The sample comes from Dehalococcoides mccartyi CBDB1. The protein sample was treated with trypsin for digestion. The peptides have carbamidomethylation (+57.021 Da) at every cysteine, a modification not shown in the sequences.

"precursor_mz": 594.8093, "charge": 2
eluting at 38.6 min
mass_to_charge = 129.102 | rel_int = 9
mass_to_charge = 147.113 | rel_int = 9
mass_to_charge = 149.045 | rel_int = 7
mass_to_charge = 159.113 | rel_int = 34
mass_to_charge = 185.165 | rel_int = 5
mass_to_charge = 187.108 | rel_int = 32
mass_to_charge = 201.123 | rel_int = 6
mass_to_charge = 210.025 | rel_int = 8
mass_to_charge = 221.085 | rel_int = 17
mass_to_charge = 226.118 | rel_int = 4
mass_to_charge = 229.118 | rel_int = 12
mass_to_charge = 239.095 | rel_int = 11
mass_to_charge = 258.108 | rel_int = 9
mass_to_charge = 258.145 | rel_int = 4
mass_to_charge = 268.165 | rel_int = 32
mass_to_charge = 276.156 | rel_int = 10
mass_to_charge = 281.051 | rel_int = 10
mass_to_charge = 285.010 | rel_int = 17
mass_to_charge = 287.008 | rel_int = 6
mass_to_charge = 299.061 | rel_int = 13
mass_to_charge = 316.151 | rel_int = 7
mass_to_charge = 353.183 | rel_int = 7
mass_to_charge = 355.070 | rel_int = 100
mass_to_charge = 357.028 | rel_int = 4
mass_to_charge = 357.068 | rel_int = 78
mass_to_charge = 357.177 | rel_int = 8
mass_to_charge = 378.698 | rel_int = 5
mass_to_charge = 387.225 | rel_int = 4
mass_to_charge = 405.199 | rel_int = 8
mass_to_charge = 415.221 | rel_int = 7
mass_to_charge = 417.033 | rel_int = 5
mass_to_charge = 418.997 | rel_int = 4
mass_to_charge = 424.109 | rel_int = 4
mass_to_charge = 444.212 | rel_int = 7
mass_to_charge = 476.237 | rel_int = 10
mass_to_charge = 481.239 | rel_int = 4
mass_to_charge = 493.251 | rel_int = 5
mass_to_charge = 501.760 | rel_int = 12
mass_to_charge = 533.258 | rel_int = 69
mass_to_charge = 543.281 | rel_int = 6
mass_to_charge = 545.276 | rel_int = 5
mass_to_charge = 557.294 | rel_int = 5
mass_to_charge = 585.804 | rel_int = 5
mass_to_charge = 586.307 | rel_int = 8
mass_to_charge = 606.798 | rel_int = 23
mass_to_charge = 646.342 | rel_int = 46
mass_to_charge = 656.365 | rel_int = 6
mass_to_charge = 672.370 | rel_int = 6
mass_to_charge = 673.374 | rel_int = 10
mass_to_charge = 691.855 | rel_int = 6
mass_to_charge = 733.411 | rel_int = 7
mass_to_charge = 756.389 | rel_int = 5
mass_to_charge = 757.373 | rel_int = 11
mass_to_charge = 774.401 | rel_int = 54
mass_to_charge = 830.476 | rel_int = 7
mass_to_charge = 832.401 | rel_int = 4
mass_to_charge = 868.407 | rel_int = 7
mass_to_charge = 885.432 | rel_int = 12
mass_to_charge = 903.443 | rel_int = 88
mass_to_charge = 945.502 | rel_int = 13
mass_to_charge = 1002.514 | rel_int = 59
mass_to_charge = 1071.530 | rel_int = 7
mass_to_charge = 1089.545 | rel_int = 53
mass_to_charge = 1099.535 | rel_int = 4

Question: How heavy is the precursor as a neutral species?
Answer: It comes to 1187.604 Da, via (m/z − 1.00728) × 2.

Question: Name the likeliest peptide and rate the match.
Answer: VSVEQLGAEEK, almost certain, 99%

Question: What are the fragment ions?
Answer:
- 903.44: y8
- 533.26: y5
- 1002.51: y9
- 774.40: y7
- 1089.55: y10
- 646.34: y6
- 159.11: a2
- 187.11: b2
- 268.17: b3-H2O
- 885.43: y8-H2O
- 501.76: y9++
- 229.12: int(VE)
- 757.37: y7-NH3
- 276.16: y2
- 476.24: y4
- 129.10: y1-H2O
- 147.11: y1
- 258.11: int(EQ)
- 405.20: y3
- 357.18: int(VEQ)
- 1071.53: y10-H2O
- 316.15: int(SVE)
- 415.22: b4
- 444.21: int(SVEQ)
- 201.12: int(VE-CO)
- 543.28: b5
- 656.37: b6
- 585.80: prec-H2O++
- 545.28: y10++
- 493.25: y9-NH3++
- 756.39: y7-H2O
- 378.70: y7-H2O++
- 258.15: y2-H2O
- 387.23: a4

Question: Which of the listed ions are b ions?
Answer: b2, b4, b5 and b6.

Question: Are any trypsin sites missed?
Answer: There are none.